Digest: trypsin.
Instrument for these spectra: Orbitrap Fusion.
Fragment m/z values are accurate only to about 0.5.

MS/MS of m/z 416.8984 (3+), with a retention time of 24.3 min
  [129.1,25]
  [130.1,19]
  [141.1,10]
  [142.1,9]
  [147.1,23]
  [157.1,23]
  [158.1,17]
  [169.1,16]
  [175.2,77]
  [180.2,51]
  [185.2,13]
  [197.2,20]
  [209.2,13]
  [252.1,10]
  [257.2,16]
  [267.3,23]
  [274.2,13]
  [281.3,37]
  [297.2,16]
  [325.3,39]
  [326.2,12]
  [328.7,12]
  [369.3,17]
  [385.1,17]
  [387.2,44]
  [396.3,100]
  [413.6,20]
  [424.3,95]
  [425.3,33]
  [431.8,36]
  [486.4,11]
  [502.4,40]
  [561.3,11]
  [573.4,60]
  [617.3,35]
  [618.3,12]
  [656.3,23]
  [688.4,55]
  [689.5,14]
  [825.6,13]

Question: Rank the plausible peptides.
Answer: {"RPAVHADDLVR": "99%"}

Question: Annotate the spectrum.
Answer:
129.1  a1
157.1  y1-H2O
175.2  y1
257.2  y2-NH3
274.2  y2
281.3  b5^2
297.2  a3
325.3  b3
369.3  y3-H2O
387.2  y3
413.6  y7^2
424.3  b4
425.3  b4 M+1
431.8  b8^2
502.4  y4
561.3  b5
617.3  y5
618.3  y5 M+1
688.4  y6
689.5  y6 M+1
825.6  y7

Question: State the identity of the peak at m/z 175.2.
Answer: The signal at m/z 175.2 is annotated y1: the last residue (R), charge 1+.

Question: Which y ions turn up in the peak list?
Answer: y1, y2, y3, y4, y5, y6 and y7.

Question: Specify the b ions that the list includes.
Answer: b3, b4, b5 and b8.

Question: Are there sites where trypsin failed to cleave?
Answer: No.